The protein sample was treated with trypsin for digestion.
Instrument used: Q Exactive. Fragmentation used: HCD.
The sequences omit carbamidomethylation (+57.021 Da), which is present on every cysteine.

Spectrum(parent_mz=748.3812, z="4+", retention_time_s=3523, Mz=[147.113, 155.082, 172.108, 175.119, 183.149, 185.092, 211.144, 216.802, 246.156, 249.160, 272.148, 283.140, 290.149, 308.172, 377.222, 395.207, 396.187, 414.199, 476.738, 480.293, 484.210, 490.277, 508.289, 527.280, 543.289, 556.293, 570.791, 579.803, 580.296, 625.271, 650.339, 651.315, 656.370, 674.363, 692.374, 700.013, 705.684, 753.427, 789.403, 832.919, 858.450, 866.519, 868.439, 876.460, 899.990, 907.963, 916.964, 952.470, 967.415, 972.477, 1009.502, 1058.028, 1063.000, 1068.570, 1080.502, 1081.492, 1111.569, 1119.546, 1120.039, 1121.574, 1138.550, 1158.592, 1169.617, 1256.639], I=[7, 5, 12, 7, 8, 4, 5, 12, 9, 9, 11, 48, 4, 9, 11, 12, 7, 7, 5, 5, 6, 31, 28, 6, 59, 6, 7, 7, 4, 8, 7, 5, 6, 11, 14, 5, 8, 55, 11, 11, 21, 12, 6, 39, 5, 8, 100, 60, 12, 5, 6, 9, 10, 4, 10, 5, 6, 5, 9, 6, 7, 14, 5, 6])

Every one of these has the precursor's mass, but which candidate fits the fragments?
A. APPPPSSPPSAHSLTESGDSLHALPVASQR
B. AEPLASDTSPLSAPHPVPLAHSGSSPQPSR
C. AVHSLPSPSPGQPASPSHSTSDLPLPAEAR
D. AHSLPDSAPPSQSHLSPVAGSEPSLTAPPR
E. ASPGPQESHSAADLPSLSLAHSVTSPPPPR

Candidate C: AVHSLPSPSPGQPASPSHSTSDLPLPAEAR. Ion types: b and y; matched: 1 for A, 1 for B, 27 for C, 6 for D and 1 for E.

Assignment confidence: 99%
What each peak is: y18²⁺ 916.96 | y5 543.29 | y7 753.43 | int. PGQ 283.14 | b9 876.46 | b5-H2O 490.28 | b5 508.29 | b9-H2O 858.45 | b12 1158.59 | b7 692.37 | y8 866.52 | b4 395.21 | y5²⁺ 272.15 | y15²⁺ 789.40 | y16²⁺ 832.92 | b7-H2O 674.36 | y7²⁺ 377.22 | b22²⁺ 1063.00 | b23²⁺ iso1 1120.04 | y2 246.16 | y21²⁺ 1058.03 | b3 308.17 | int. LP-CO 183.15 | y21³⁺ 705.68 | y18-H2O²⁺ 907.96 | y1 175.12 | b12-H2O²⁺ 570.79 | b12²⁺ 579.80 | y20²⁺ 1009.50 | y12 1256.64 | y6 656.37 | y17²⁺ 868.44 | y11 1169.62 | int. LP 211.14 | b23²⁺ 1119.55 | y19-NH3²⁺ 972.48 | a5 480.29 | int. PG 155.08 | y10 1068.57 | int. PS 185.09